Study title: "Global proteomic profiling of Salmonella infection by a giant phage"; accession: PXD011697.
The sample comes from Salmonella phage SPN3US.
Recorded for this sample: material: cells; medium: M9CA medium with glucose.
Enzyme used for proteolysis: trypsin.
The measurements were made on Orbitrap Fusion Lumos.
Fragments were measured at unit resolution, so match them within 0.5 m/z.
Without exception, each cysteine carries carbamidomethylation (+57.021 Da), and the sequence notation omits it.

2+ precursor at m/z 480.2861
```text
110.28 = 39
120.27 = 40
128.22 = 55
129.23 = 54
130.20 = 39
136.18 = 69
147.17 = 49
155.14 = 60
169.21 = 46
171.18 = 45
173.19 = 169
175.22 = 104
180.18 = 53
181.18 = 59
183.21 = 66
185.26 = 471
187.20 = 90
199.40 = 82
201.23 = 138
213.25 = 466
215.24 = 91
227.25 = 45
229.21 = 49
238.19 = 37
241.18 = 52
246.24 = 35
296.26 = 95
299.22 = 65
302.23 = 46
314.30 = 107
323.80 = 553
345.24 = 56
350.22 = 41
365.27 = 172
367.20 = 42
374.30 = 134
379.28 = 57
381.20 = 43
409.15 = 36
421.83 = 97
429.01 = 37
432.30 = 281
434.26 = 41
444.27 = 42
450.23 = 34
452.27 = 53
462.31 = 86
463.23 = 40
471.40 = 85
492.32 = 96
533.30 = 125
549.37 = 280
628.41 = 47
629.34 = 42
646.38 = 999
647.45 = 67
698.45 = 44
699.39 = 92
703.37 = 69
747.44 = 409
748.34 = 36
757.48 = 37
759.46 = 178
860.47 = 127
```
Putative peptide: VLTPGFVAR (near certain, 99%)
PTMs: none | Formula: C45H74N12O11 | Theoretical neutral mass: 958.5600 Da | Mass error: -2.5 ppm | Bond coverage: 8 of 8 | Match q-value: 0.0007 | Measured neutral mass: 958.558 Da
Peaks accounted for: y1 = 175.22, a2 = 185.26, b2 = 213.25, y2-NH3 = 229.21, y2 = 246.24, b3-H2O = 296.26, b3 = 314.30, y6²⁺ = 323.80, y3 = 345.24, y7-H2O²⁺ = 365.27, y7²⁺ = 374.30, y8-H2O²⁺ = 421.83, b5-H2O = 450.23, precursor-H2O²⁺ = 471.40, y4 = 492.32, y5 = 549.37, y6-H2O = 628.41, y6 = 646.38, y6 iso1 = 647.45, y7 = 747.44, y7 iso1 = 748.34, a8 = 757.48, y8 = 860.47